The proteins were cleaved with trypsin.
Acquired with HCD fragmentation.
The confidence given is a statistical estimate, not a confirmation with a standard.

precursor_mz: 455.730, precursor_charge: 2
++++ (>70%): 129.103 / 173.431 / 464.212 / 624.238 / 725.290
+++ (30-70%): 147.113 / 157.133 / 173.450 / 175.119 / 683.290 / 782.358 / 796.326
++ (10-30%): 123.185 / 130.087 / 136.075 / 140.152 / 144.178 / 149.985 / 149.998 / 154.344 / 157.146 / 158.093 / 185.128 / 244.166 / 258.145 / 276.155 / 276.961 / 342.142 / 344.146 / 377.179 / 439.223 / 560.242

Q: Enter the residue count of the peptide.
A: It contains 7 residues.

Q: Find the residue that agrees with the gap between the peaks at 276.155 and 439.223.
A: Peak-to-peak difference 163.068; matches tyrosine (Y), residue mass 163.063.

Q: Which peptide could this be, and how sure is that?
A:
#1 KVEDYEK 0.98

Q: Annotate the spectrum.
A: {"129.103": "y(1)-18", "683.290": "y(5)", "147.113": "y(1)", "782.358": "y(6)", "258.145": "y(2)-18", "439.223": "y(3)", "130.087": "y(1)-17", "136.075": "imm. Y", "344.146": "VED internal", "276.155": "y(2)"}
Likely co-fragmented peptide: LATC[Carbamidomethyl]SSDR/2 at m/z 455.21, with y(1) 175.119, b(2) 185.128, y(3) 377.179, y(4) 464.212, y(5) 624.238, y(6) 725.290, y(7) 796.326